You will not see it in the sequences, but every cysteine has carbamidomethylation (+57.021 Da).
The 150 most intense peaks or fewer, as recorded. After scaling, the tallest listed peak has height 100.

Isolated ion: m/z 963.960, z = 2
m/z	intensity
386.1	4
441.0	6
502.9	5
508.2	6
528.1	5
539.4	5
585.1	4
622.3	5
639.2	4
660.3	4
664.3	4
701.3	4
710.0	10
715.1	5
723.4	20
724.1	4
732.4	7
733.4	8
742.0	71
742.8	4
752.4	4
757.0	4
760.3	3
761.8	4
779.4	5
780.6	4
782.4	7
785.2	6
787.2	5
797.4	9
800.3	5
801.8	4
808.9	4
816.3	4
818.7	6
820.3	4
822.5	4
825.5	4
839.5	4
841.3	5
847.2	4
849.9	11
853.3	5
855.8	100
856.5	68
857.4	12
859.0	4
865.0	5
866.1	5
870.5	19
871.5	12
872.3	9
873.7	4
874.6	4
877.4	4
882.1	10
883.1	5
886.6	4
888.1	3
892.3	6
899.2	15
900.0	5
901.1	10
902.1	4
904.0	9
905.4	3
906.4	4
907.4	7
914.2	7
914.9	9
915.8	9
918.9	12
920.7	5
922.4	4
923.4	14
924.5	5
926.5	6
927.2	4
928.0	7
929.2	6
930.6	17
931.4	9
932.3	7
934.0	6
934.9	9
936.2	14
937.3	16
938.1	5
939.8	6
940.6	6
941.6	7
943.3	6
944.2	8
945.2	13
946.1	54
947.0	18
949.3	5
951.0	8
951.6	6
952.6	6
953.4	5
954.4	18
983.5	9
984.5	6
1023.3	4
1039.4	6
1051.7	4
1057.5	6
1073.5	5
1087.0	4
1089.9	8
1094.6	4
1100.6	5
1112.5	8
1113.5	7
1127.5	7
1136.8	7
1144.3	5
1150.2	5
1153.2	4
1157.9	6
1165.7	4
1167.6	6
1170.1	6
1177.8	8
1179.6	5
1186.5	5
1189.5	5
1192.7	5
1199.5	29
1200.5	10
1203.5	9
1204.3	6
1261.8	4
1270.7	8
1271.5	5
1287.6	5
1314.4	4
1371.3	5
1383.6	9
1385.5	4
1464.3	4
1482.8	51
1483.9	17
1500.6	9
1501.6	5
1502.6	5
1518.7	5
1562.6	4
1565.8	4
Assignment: ESPMPDASELFTNVYVK, 0.99
Elemental formula: C86H131N19O29S; Bonds covered: 11 of 16; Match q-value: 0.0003; Measured neutral mass: 1925.905 Da
Fragment ions: 508.2 -> y4 | 622.3 -> y5 | 639.2 -> b6-H2O | 723.4 -> y6 | 742.0 -> y13^2 | 797.4 -> b8-H2O | 855.8 -> y15^2 | 870.5 -> y7 | 871.5 -> y7 M+1 | 944.2 -> b9 | 983.5 -> y8 | 984.5 -> y8 M+1 | 1039.4 -> b10-H2O | 1057.5 -> b10 | 1094.6 -> y9-H2O | 1112.5 -> y9 | 1113.5 -> y9 M+1 | 1186.5 -> b11-H2O | 1199.5 -> y10 | 1200.5 -> y10 M+1 | 1270.7 -> y11 | 1271.5 -> y11 M+1 | 1287.6 -> b12-H2O | 1482.8 -> y13 | 1483.9 -> y13 M+1 | 1500.6 -> b14-H2O | 1518.7 -> b14

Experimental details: The protein sample was treated with trypsin for digestion. Fragmentation type: CID. Fragment tolerance: 0.5 m/z.